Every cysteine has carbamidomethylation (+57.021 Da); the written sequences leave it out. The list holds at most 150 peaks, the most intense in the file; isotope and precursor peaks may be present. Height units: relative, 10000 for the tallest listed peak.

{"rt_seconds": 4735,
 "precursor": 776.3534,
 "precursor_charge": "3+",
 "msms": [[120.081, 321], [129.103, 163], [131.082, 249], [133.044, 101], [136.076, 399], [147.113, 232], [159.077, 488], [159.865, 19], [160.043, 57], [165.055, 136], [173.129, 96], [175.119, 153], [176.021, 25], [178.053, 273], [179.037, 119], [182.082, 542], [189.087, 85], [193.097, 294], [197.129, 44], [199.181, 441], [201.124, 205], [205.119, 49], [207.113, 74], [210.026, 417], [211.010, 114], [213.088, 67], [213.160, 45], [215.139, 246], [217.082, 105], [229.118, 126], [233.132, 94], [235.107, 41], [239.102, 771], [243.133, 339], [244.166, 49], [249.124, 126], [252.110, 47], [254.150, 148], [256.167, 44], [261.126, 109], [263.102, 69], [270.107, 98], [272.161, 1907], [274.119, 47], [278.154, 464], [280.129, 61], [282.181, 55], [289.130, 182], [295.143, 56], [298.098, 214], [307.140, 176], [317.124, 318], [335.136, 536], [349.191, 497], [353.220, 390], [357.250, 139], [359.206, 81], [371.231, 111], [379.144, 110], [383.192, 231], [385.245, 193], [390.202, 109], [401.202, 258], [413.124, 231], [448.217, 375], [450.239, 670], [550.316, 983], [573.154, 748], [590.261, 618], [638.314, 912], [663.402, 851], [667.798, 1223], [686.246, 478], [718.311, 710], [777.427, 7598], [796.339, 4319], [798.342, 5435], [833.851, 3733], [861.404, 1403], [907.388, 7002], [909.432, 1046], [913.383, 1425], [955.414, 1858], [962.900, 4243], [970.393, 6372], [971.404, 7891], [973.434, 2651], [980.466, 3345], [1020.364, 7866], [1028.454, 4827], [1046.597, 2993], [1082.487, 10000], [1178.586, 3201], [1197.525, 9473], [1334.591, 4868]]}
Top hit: SALLEFACTHNLGN(deam)CSTTAMK - 99%
Precursor error: -0.4 ppm; Matched intensity: 47%; Cleavages seen: 16 of 20
Assignments: y1 at 147.11, y2 at 278.15, y3 at 349.19, y4 at 450.24, y6 at 638.31, y7 at 798.34, y8 at 913.38, y9 at 970.39, y11 at 1197.53, y12 at 1334.59, y12 2+ at 667.80, y13 2+ at 718.31, y15 2+ at 833.85, y16 2+ at 907.39, y18 2+ at 1028.45, b2 at 159.08, b3 at 272.16, b4 at 385.25, y1-H2O at 129.10, y2-NH3 at 261.13, y11-H2O 2+ at 590.26, y17-H2O 2+ at 962.90, b3-H2O at 254.15, a2 at 131.08, a3 at 244.17, a4 at 357.25, int. ST at 189.09, int. LE-CO at 215.14, int. LE at 243.13, int. HN at 252.11, int. FAC at 379.14, int. LEF at 390.20, Imm-F at 120.08, Imm-C(cam) at 133.04

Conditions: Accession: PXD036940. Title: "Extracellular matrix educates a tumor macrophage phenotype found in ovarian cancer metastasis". In terms of species, the sample is from Homo sapiens. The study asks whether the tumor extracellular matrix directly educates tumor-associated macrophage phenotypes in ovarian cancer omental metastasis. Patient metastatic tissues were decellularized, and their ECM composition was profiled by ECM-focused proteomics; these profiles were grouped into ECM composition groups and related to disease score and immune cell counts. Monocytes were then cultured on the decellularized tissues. Experimental condition: clinical group: ovarian cancer metastasis; extract: ECM enrichment, urea solubilization, trypsin digest. Proteins were subjected to digestion with trypsin. Instrument of acquisition: Q Exactive.